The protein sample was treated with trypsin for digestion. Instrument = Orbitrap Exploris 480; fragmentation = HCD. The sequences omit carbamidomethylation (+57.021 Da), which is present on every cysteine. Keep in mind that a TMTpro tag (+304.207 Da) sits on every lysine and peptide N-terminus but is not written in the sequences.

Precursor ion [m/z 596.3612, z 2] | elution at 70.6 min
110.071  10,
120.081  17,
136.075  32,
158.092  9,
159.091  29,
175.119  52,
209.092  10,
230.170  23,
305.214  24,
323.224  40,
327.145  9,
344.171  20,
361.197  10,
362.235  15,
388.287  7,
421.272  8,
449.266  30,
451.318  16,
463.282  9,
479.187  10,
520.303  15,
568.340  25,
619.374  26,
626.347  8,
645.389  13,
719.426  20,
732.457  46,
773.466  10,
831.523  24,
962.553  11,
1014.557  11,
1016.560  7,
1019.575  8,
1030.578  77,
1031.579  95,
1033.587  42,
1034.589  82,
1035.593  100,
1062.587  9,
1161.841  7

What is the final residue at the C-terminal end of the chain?
It is arginine (R).

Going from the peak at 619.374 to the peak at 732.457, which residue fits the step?
gap=113.083; residue=leucine or isoleucine (L/I); residue mass=113.084

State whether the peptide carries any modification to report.
No, there is none to report.

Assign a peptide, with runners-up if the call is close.
1) NTVLVWR: 99%

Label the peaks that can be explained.
  158.092 y(1)-NH3
  159.091 immonium W
  175.119 y(1)
  305.214 cleaved tag
  344.171 y(2)-NH3
  361.197 y(2)
  520.303 b(2)
  619.374 b(3)
  732.457 b(4)
  773.466 y(6)
  831.523 b(5)

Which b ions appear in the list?
b2, b3, b4 and b5.

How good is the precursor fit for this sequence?
Error in ppm: -1.5 (calculated m/z 596.3621).

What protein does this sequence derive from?
Platelet-derived growth factor C (PDGFC, Q9NRA1), residues 70 to 76.